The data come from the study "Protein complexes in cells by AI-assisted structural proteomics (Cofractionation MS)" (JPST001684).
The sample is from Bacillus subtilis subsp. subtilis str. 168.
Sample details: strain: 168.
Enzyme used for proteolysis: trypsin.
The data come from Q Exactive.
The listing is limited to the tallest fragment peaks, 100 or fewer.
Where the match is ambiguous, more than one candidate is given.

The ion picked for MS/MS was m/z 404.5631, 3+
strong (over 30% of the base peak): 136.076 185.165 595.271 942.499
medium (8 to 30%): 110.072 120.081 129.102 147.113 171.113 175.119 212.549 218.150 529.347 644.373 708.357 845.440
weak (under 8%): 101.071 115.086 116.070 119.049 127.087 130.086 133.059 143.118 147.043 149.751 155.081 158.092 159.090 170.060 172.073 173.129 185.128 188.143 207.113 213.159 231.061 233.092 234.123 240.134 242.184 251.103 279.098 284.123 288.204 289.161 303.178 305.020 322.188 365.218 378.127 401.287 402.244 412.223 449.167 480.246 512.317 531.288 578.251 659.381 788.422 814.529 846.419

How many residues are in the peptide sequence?
It contains 12 residues.

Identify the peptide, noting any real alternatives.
{"IGVPGEKELGGR": 0.99}

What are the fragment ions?
mz,ion
175.119,y(1)
289.161,y(3)
402.244,y(4)
531.288,y(5)
659.381,y(6)
788.422,y(7)
845.440,y(8)
942.499,y(9)
171.113,b(2)
158.092,y(1)-17
143.118,a(2)
242.184,a(3)